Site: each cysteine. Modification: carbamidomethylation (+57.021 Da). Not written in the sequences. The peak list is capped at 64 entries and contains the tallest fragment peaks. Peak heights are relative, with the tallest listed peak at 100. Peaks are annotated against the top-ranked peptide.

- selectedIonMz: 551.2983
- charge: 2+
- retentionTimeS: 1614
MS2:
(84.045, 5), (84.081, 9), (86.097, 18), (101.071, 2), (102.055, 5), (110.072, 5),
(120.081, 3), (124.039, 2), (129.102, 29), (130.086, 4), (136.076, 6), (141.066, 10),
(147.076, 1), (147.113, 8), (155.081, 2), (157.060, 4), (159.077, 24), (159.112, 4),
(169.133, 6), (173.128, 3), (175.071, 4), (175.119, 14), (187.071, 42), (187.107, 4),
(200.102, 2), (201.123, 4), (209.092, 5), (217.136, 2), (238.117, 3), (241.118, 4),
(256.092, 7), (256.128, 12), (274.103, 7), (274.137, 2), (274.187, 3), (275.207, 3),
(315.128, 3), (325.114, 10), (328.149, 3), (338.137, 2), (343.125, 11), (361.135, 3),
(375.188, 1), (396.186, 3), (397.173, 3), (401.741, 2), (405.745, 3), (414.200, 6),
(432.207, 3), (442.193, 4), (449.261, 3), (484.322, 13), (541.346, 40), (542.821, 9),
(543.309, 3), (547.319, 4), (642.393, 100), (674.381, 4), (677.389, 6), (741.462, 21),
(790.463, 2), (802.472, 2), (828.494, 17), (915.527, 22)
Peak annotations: 175.119 = y1 +R, 274.187 = y2 +V, 484.322 = y4 +PI, 541.346 = y5 +G, 642.393 = y6 +T, 741.462 = y7 +V, 828.494 = y8 +S, 915.527 = y9 +S, 187.071 = b2 +GE, 274.103 = b3 +S, 361.135 = b4 +S, 405.745 = y8-18^2, 449.261 = y9-18^2, 256.092 = b3-18, 343.125 = b4-18, 442.193 = b5-18, 159.077 = a2, 147.076 = internal-SS-28, 155.081 = internal-GP, 157.060 = internal-SS-18, 159.112 = internal-SV-28, 173.128 = internal-VT-28, 175.071 = internal-SS, 187.107 = internal-SV, 201.123 = internal-VT, 238.117 = internal-TGP-18, 256.128 = internal-TGP, 274.137 = internal-SSV, 375.188 = internal-SSVT, 84.045 = imm(E-18), 86.097 = imm(L/I), 102.055 = imm(E)
ID: GESSVTGPIVR
Estimated confidence: 99%
Bond coverage: 8 of 10; Precursor neutral mass: 1100.582 Da; Order not shown by the fragments: G1-E2, P8-I9

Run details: Protease: trypsin. What were the spectra measured on? Q Exactive HF.